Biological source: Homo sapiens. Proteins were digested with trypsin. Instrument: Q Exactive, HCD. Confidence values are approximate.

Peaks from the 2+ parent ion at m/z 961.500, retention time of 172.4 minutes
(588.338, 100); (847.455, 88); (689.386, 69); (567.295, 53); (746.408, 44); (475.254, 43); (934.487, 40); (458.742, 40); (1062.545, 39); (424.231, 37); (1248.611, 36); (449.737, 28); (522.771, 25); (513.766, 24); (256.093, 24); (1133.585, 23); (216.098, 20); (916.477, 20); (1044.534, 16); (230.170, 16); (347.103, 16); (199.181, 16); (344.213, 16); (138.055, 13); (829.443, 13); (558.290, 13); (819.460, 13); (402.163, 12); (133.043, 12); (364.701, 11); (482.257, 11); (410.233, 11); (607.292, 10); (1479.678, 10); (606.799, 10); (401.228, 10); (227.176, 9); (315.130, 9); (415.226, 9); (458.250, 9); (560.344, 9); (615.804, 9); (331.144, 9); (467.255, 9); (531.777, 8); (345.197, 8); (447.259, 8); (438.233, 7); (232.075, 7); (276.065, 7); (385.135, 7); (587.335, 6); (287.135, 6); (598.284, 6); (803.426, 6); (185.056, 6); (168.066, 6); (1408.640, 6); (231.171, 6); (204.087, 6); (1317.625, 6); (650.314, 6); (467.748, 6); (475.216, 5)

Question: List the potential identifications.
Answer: {"(tmt)-NMITGTSQADC(cam)AVLIV": "99%"}

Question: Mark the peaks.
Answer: 133.043 immonium C(cam), 199.181 int. LI-CO, 216.098 int. SQ, 227.176 int. LI, 230.170 cleaved tag, 231.171 y2, 232.075 int. C(cam)A, 276.065 int. DC(cam), 287.135 int. SQA, 315.130 int. QAD, 331.144 int. C(cam)AV, 344.213 b1, 347.103 int. ADC(cam), 402.163 int. SQAD, 447.259 a2, 475.254 b2, 560.344 a3, 588.338 b3, 689.386 b4, 746.408 b5, 819.460 a6, 829.443 b6-H2O, 847.455 b6, 916.477 b7-H2O, 934.487 b7, 1044.534 b8-H2O, 1062.545 b8, 1133.585 b9, 1248.611 b10, 1317.625 y13-NH3, 1408.640 b11, 1479.678 b12